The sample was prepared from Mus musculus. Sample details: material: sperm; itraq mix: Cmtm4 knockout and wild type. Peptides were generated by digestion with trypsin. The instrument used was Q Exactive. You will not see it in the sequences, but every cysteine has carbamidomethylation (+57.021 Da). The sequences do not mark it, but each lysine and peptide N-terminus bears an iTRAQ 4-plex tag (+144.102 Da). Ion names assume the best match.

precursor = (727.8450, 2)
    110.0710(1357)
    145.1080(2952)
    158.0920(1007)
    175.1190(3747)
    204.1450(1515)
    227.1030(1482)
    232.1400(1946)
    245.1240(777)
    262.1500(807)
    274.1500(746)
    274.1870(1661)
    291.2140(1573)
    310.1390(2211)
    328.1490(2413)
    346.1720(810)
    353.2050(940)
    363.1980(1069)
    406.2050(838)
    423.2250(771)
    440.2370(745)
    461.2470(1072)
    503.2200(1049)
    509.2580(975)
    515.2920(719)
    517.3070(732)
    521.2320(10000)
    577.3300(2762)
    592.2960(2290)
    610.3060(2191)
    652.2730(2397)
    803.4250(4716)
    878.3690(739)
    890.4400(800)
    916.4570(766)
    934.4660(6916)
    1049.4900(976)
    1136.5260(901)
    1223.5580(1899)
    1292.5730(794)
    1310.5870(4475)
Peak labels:
145.1080 → tag ion
158.0920 → y1-NH3
175.1190 → y1
204.1450 → a1
227.1030 → internal PE
232.1400 → b1
245.1240 → y2-NH3
262.1500 → y2
310.1390 → internal PET-H2O
328.1490 → internal PET
346.1720 → y3-NH3
363.1980 → y3
406.2050 → b3
503.2200 → b4-H2O
521.2320 → b4
577.3300 → y5
652.2730 → b5
803.4250 → y7
878.3690 → b7
916.4570 → y8-H2O
934.4660 → y8
1049.4900 → y9
1136.5260 → y10
1223.5580 → y11
Plausible peptides:
1) SSSDMPETITSR: 0.99
Theoretical neutral mass: 1453.6841 Da | Error: -5.9 ppm | Explained intensity: 71% | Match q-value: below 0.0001 | Neutral mass: 1453.675 Da | Order taken from the database: P6-E7, T8-I9